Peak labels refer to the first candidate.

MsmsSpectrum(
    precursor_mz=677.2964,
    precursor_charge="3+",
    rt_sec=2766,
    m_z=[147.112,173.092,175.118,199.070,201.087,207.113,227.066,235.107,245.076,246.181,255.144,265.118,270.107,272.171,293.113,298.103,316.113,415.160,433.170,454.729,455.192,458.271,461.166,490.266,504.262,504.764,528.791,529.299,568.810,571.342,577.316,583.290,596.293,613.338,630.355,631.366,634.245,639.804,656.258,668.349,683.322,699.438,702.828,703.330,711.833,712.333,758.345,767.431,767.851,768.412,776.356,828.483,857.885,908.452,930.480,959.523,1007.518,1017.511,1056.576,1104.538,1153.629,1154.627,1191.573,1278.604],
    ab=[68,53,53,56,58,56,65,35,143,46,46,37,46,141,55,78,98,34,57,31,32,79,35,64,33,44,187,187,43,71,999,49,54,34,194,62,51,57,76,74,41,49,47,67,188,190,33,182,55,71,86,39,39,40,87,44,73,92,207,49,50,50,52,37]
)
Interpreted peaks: 630.355 is y6; 712.333 is y14²⁺ iso1; 711.833 is y14²⁺; 245.076 is b2; 272.171 is y2; 316.113 is b3; 1017.511 is y9; 930.480 is y8; 776.356 is y15²⁺; 458.271 is y4; 298.103 is b3-H2O; 703.330 is y14-H2O²⁺ iso1; 227.066 is b2-H2O; 639.804 is y12²⁺; 207.113 is AY-CO internal; 293.113 is YE internal; 596.293 is y11²⁺; 173.092 is TA internal; 175.118 is y1; 1191.573 is y11; 1104.538 is y10; 702.828 is y14-H2O²⁺; 255.144 is y2-NH3; 683.322 is y13²⁺; 857.885 is y16²⁺; 1278.604 is y12; 265.118 is YE-CO internal; 235.107 is AY internal; 461.166 is b4-H2O
Likeliest peptide: EDAYEGSSSSSYHTASVPR
Estimated probability: 99%
Formula: C84H124N24O35; Intensity explained: 41%; Backbone bonds with an ion: 14 of 18; From protein: Paternally-expressed gene 3 protein (Peg3, A0A8I5Y6D0); Residues: 849-867; Observed mass: 2028.867 Da

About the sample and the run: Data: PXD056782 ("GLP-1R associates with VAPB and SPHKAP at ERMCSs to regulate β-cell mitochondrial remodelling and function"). Sample organism: Rattus norvegicus. For digestion, trypsin was used. Run on Q Exactive, fragmented with HCD.